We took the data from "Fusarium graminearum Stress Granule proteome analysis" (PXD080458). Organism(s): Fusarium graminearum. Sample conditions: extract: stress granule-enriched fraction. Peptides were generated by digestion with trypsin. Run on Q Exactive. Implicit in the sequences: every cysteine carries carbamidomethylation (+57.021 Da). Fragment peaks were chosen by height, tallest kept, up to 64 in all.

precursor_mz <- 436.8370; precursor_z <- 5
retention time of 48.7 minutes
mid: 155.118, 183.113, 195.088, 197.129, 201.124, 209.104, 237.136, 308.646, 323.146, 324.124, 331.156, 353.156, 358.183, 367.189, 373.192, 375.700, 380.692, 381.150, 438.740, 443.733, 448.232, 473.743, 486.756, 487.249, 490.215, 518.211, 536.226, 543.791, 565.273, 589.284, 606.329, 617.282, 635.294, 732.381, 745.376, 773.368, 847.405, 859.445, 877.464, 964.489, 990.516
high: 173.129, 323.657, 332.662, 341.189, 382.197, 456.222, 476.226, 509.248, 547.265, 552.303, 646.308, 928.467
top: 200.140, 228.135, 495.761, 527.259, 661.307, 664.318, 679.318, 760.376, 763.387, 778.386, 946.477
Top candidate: ELNHANVVSLLNIVHADGHK (near certain)
Molecular formula: C95H154N30O29
Monoisotopic mass: 2179.1498 Da
Precursor error: -0.5 ppm
Explained intensity: 81%
Organism: Gibberella zeae
Measured neutral mass: 2179.149 Da
Order taken from the database: E1-A5, V8-S9, D17-K20
Annotated peaks:
int. SL-CO 173.129
int. SL-H2O 183.113
int. GH 195.088
int. LN-CO 200.140
int. SL 201.124
int. HA 209.104
int. LN 228.135
int. VH 237.136
int. NHA 323.146
y6-H2O++ 323.657
b6-H2O++ 331.156
y6++ 332.662
y7-H2O++ 373.192
b7-H2O++ 380.692
int. HADG 381.150
y7++ 382.197
y8++ 438.740
y4 456.222
b9-H2O++ 473.743
b4-H2O 476.226
y9-H2O++ 486.756
y9-NH3++ 487.249
y9++ 495.761
y5-H2O 509.248
y5 527.259
y10-NH3++ 543.791
b5-H2O 547.265
y10++ 552.303
b5 565.273
y6-H2O 646.308
b6-H2O 661.307
y6 664.318
b6 679.318
y7-H2O 745.376
b7-H2O 760.376
y7 763.387
b7 778.386
b8-H2O 859.445
b9-H2O 946.477
b9 964.489
y9 990.516